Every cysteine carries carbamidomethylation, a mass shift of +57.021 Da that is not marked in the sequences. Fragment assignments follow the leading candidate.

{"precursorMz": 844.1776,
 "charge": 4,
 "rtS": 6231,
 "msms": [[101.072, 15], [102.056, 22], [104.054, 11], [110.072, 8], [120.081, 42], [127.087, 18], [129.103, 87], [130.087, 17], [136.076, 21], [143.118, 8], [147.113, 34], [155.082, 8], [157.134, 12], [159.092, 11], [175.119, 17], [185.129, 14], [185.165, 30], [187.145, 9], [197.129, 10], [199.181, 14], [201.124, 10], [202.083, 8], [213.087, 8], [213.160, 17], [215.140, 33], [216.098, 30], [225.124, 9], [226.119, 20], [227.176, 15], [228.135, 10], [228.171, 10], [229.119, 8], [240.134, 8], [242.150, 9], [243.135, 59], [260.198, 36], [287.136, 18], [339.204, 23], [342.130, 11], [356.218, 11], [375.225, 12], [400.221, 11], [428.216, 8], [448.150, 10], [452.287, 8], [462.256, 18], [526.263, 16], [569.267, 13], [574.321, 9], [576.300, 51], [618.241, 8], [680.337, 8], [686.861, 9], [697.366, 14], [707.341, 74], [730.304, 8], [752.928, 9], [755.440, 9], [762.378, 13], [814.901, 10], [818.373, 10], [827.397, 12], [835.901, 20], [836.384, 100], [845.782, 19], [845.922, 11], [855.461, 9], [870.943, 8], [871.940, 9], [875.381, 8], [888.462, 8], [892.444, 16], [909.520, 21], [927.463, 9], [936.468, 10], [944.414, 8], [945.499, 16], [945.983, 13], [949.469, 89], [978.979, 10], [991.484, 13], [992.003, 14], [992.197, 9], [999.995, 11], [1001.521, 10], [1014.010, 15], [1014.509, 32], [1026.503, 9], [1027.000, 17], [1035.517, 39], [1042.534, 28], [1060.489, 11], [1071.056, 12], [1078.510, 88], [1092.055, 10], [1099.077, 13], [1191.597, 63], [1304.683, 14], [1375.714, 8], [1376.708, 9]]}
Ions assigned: 147.11 is y1 +K; 260.20 is y2 +L; 375.23 is y3 +D; 462.26 is y4 +S; 576.30 is y5 +N; 707.34 is y6 +M; 836.38 is y7 +E; 949.47 is y8 +L; 1078.51 is y9 +E; 1191.60 is y10 +L; 1304.68 is y11 +L; 1375.71 is y12 +A; 909.52 is b8; 835.90 is b15²⁺; 892.44 is b16²⁺ +I; 1000.00 is b18²⁺ +SQ; 1035.52 is b19²⁺ +A; 1092.06 is b20²⁺ +L; 130.09 is y1-NH3; 818.37 is y7-H2O; 827.40 is b15-NH3²⁺; 991.48 is b18-NH3²⁺; 1026.50 is b19-H2O²⁺; 1027.00 is b19-NH3²⁺; 129.10 is a1; 228.17 is a2; 157.13 is int AL-CO; 185.13 is int AL; 199.18 is int LL-CO; 201.12 is int IS; 202.08 is int NS; 213.09 is int PD; 215.14 is int LE-CO; 216.10 is int SQ; 225.12 is int LE-H2O; 227.18 is int LL; 229.12 is int DL; 243.14 is int LE; 287.14 is int SQA; 342.13 is int PDE; 356.22 is int LLE; 400.22 is int ISQA; 448.15 is int MNSD; 526.26 is int PNGEK; 618.24 is int PDEFE; 101.07 is immonium Q; 102.06 is immonium E; 104.05 is immonium M; 120.08 is immonium F; 1376.71 is y12+i
ID: [Carbamyl]-IVKPNGEKPDEFESGISQALLELEMNSDLK
Confidence: 0.98
Modifications: carbamylation on the N-terminus
Error: +1.6 ppm
Protein: Small ribosomal subunit protein eS7 (RPS7, P62081)
Taxon: Homo sapiens
Precursor neutral mass: 3372.681 Da

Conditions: This sample is of Homo sapiens origin. Experimental condition: material: bladder tissue; method: LC-MS/MS, Q Exactive HF. The digestion used trypsin. MS/MS fragmentation: HCD.